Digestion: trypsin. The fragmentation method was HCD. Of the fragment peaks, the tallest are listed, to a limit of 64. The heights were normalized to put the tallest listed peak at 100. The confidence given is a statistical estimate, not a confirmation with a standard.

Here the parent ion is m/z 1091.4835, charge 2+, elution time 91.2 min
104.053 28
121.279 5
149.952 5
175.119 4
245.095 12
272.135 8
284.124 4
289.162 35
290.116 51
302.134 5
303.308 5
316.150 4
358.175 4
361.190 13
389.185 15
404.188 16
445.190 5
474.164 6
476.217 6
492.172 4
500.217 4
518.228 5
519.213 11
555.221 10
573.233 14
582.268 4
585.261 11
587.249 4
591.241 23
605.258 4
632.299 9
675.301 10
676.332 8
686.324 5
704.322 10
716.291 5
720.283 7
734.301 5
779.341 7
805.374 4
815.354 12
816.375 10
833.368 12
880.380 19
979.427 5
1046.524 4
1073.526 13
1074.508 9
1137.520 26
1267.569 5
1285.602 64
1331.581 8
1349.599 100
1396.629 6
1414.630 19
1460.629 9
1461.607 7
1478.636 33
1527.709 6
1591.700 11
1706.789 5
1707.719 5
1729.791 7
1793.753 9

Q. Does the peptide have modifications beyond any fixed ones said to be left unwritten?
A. Yes. What should be reported: oxidation on M15.

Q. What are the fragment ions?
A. 175.119 -> y1, 289.162 -> y2, 404.188 -> y3, 519.213 -> y4, 632.299 -> y5, 779.341 -> y6, 880.380 -> y7, 1137.520 -> y10, 1349.599 -> y12, 675.301 -> y12++, 1478.636 -> y13, 290.116 -> b3, 389.185 -> b4, 476.217 -> b5, 591.241 -> b6, 704.322 -> b7, 833.368 -> b8, 272.135 -> y2-NH3, 1073.526 -> y10-CH4SO, 1285.602 -> y12-CH4SO, 1331.581 -> y12-H2O, 1460.629 -> y13-H2O, 1461.607 -> y13-NH3, 1729.791 -> y16-CH4SO, 573.233 -> b6-H2O, 686.324 -> b7-H2O, 815.354 -> b8-H2O, 361.190 -> a4, 676.332 -> a7, 805.374 -> a8, 284.124 -> VSD-H2O internal, 302.134 -> VSD internal, 316.150 -> SDI internal, 445.190 -> SDIE internal, 104.053 -> immonium M

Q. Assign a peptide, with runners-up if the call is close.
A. TGMVSDIEPDGTVTM(ox)LDDNR - near certain

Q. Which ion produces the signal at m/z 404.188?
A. m/z 404.188 is labelled y3, which refers to the last 3 residues (DNR), charge 1+.

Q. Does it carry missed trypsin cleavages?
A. The peptide contains none.

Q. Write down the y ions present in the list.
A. y1, y2, y3, y4, y5, y6, y7, y10, y12 and y13.